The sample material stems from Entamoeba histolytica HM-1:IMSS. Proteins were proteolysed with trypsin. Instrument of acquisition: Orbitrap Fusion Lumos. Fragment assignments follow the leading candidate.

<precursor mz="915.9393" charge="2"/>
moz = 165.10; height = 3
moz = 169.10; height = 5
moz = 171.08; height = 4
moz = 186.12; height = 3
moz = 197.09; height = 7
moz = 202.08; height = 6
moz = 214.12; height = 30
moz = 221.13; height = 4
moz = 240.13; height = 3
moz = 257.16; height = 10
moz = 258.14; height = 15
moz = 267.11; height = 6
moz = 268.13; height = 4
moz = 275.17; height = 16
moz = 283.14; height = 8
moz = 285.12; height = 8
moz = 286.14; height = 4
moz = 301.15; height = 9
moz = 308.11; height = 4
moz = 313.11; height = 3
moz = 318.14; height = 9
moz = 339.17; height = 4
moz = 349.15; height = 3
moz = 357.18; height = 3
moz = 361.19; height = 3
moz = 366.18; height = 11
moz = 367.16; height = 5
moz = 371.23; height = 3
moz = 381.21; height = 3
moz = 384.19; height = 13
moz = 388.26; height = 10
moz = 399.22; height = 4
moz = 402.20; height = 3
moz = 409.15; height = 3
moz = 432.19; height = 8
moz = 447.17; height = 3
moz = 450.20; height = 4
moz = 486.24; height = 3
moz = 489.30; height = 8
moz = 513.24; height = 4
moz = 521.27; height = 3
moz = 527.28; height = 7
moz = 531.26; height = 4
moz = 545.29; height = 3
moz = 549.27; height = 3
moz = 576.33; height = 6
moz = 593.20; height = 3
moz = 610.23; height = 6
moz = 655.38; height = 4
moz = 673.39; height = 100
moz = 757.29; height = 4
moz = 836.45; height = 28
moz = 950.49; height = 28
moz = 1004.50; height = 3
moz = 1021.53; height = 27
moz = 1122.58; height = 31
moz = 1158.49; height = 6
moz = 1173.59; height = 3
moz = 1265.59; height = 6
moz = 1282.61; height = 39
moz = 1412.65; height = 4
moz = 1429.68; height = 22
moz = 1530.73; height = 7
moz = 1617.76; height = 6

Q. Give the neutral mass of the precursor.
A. In daltons, 1829.864, from (m/z − 1.00728) × 2.

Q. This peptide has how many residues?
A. A total of 16 residues.

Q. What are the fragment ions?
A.
275.17 y2 +QK
388.26 y3 +I
489.30 y4 +T
576.33 y5 +S
673.39 y6 +P
836.45 y7 +Y
950.49 y8 +N
1021.53 y9 +A
1122.58 y10 +T
1282.61 y11 +C[+57.0215]
1429.68 y12 +F
1530.73 y13 +T
1617.76 y14 +S
214.12 b2 +VN
301.15 b3 +S
402.20 b4 +T
549.27 b5 +F
1158.49 b10
257.16 y2-H2O
258.14 y2-NH3
371.23 y3-NH3
655.38 y6-H2O
1004.50 y9-NH3
1265.59 y11-NH3
1412.65 y12-NH3
197.09 b2-NH3
283.14 b3-H2O
384.19 b4-H2O
531.26 b5-H2O
186.12 a2
521.27 a5
202.08 internal-NS
268.13 internal-PST-H2O
286.14 internal-PST
308.11 internal-FC[+57.0215]
349.15 internal-ANY
399.22 internal-PSTI
409.15 internal-TFC[+57.0215]
447.17 internal-C[+57.0215]TAN
450.20 internal-NSTF
527.28 internal-PSTIQ

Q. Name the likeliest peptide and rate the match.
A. VNSTFC[+57.0215]TANYPSTIQK - 99%